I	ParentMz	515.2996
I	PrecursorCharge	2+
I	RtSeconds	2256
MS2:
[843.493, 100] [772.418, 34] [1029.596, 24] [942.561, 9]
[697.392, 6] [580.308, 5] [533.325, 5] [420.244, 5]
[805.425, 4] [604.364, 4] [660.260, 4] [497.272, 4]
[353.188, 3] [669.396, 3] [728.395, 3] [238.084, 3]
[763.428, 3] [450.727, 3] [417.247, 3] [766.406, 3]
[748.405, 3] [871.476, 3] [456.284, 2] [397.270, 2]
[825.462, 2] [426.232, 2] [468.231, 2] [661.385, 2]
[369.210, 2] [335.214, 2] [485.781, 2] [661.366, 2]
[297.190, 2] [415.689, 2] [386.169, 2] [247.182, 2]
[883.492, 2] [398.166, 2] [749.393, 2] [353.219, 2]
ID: SVVT[Dehydrated]GAISSVK
Confidence: good, 90%
Elemental formula: C45H80N12O15 | Theoretical neutral mass: 1028.5866 Da | Source protein: TonB-linked outer membrane protein, SusC/RagA family (SAMN05444388_101374, A0A1M5GE35) | Residues: 116-126 | Measured neutral mass: 1028.585 Da | Residues the ladder does not order: V3-T4, S9-V10
Interpreted peaks: 369.210 (b4), 420.244 (y4), 426.232 (b5), 497.272 (b6), 533.325 (y5), 604.364 (y6), 661.385 (y7), 697.392 (b8), 766.406 (b9-H2O), 843.493 (y9), 883.492 (b10), 942.561 (y10), 1029.596 (precursor)

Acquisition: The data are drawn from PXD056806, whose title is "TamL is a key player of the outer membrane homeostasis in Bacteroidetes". The sample originates from Flavobacterium johnsoniae. Recorded for this sample: medium: CYE medium. Digestion of the proteins employed trypsin. Data were collected on timsTOF Pro.